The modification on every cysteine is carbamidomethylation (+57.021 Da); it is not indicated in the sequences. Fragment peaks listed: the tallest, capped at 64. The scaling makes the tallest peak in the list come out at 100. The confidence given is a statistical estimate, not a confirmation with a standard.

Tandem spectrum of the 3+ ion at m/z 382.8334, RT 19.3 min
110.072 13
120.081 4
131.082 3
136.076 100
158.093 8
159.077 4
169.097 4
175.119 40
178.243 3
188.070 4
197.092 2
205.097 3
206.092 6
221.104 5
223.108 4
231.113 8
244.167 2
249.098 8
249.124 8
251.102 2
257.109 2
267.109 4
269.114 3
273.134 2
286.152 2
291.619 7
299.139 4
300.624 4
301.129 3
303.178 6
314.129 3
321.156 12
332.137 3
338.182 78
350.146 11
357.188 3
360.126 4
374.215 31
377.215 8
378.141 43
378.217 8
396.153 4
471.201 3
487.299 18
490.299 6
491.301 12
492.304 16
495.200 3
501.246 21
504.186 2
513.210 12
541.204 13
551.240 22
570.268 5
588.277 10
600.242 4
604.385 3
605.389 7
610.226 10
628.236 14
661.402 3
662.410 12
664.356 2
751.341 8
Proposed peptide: EEHYSYYR, strong
Calculated mass: 1145.4778 Da
Precursor error: +0.5 ppm
Share of listed intensity explained: 57%
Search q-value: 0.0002
Residues whose order the peaks leave open: E1-H3
Annotated peaks: 136.076 (imm Y), 338.182 (y2+), 378.141 (b3-H2O+), 175.119 (y1+), 501.246 (y3+), 628.236 (b5-H2O+), 541.204 (b4-H2O+), 110.072 (imm H), 321.156 (y2-NH3+), 588.277 (y4+), 249.098 (int. EH-H2O), 751.341 (y5+), 158.093 (y1-NH3+), 570.268 (y4-H2O+), 223.108 (int. YS-CO), 396.153 (b3+), 267.109 (int. EH), 301.129 (int. HY), 273.134 (int. HY-CO), 251.102 (int. YS)

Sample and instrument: The biological material was derived from Moorella thermoacetica ATCC 39073. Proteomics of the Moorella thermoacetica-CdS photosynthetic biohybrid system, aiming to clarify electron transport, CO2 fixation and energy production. The sample: strain: ATCC 39073. Enzyme: trypsin. MS2 spectra: HCD, acquired on Orbitrap Fusion Lumos.